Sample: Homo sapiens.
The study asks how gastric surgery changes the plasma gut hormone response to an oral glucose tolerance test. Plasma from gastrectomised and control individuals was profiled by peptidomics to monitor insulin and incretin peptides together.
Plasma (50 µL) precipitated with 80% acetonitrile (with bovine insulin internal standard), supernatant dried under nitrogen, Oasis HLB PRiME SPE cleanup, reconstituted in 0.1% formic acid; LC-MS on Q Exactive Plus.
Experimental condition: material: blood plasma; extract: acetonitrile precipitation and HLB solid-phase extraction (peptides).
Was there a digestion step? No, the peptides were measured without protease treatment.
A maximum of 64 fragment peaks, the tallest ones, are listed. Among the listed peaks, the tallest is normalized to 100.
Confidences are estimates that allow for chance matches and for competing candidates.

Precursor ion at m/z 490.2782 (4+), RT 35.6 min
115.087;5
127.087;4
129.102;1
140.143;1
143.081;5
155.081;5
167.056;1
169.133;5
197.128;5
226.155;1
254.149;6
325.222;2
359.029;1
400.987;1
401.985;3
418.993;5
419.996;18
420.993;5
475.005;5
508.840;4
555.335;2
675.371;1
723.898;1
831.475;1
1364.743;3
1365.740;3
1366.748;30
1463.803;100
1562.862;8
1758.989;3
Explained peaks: 115.087 (a(2)); 127.087 (internal-GP-CO); 143.081 (b(2)); 155.081 (internal-GP); 197.128 (y(3)^2+); 254.149 (internal-GPV); 555.335 (y(9)^2+); 675.371 (y(11)-NH3^2+); 723.898 (y(12)-NH3^2+); 831.475 (y(14)^2+); 1366.748 (y(11)); 1463.803 (y(12)); 1562.862 (y(13)); 1758.989 (y(15))
Sequences that fit:
#1 AAGPVVPPC(cam)PGRIRHFKV (0.90)
Modifications: carbamidomethylation on C9
Formula: C89H144N28O20S
Calculated monoisotopic mass: 1957.0832 Da
Matched intensity: 75%
Backbone bonds with an ion: 8 of 17
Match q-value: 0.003
Taxon: Homo sapiens
Precursor neutral mass: 1957.084 Da